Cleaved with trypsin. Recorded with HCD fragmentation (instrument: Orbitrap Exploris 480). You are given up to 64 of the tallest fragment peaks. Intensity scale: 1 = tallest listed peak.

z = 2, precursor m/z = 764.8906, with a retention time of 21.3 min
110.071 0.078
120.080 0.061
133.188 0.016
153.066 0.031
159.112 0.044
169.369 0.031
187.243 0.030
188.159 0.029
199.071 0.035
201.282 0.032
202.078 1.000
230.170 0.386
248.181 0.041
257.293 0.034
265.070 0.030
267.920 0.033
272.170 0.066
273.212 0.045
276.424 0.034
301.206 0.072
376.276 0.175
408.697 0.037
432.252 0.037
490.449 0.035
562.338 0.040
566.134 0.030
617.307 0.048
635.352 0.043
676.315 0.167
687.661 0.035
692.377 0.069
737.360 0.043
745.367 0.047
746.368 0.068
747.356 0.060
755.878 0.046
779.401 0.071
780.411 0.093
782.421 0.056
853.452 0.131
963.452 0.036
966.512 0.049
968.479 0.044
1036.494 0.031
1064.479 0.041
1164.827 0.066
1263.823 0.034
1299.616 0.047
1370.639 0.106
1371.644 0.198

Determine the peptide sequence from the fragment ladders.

The precursor m/z of 764.8906 at charge 2+ translates to a neutral mass of 1527.767 Da.

y series, C-terminal end first, starting from the mass of water plus a proton (19.018):
y1 376.276: +357.258 = K(+229.16)
y(n) 562.338: +186.062 = tentatively W, or A + D, or E + G, order unknown
y(n) 782.421: +220.083 = tentatively G + Y, order unknown
y(n) 853.452: +71.031 = A
y(n) 968.479: +115.027 = D
The last y ion falls 560.29 short of MH+, which corresponds to a gap that this step does not resolve

b-ion ladder, read starting at the N-terminus, from a single proton (1.007):
b1 301.206: +300.199 = A with the terminal +229.16
b2 432.252: +131.046 = M
b4 676.315: +244.063 = tentatively D + E, order unknown
b5 747.356: +71.041 = A

From b 432.252, y 968.479 and the neutral mass: 129.05 = E

These steps get as far as (+229.16)-AMEDA{220.083}{186.062}K(+229.16), leaving the gaps open.

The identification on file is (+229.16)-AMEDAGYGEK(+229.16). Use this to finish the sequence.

The gap of 220.083 is GY, calculated 220.085.
The gap of 186.062 is GE, calculated 186.064.
Peptide mass: 1527.764 Da (calculated).

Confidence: 99%
Assignments: tag ion (230.17), y1 (376.28), b4 (676.32), y6 (853.45), b1 (301.21), b5 (747.36), y5 (782.42), parent-H2O^2+ (755.88), a1 (273.21), y7 (968.48), y3 (562.34), b2 (432.25)